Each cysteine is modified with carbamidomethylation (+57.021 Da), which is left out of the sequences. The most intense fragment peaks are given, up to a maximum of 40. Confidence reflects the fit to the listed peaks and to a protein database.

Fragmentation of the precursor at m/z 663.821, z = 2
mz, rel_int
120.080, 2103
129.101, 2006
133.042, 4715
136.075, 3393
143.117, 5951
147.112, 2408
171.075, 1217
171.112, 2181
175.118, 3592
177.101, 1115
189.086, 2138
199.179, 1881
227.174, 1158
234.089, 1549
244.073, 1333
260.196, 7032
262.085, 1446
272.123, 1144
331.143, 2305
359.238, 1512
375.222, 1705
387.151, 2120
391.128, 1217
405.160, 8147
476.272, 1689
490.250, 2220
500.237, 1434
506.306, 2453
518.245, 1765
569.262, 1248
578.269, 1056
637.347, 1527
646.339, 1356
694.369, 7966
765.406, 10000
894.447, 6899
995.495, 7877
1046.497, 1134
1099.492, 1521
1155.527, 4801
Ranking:
1. AVCTEAGMFAIR with an M+1 precursor	99%
Mods: only the fixed ones; Molecular formula: C56H92N16O17S2; Explained intensity: 61%; Cleavages seen: 9 of 11; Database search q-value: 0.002; Protein match: Proteasome-activating nucleotidase (pan, Q6LWR0); Residues: 359-370; Species: Methanococcus maripaludis; Measured neutral mass: 1325.627 Da (M+1 peak); Residues whose order the peaks leave open: A1-V2, A10-I11
Fragment matches:
175.118 → y1
359.238 → y3
506.306 → y4
637.347 → y5
694.369 → y6
765.406 → y7
894.447 → y8
995.495 → y9
1155.527 → y10
578.269 → y10^2
171.112 → b2
331.143 → b3
569.262 → y10-H2O^2
143.117 → a2
234.089 → int CT-CO
244.073 → int CT-H2O
262.085 → int CT
391.128 → int CTE
120.080 → immonium F
133.042 → immonium C(cam)

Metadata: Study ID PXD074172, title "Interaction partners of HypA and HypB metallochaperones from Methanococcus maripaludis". Taxon: Methanococcus maripaludis. Experimental condition: material: Strep-Tactin affinity-purified protein complexes. The digest was prepared with trypsin. Recorded on Orbitrap Fusion Lumos.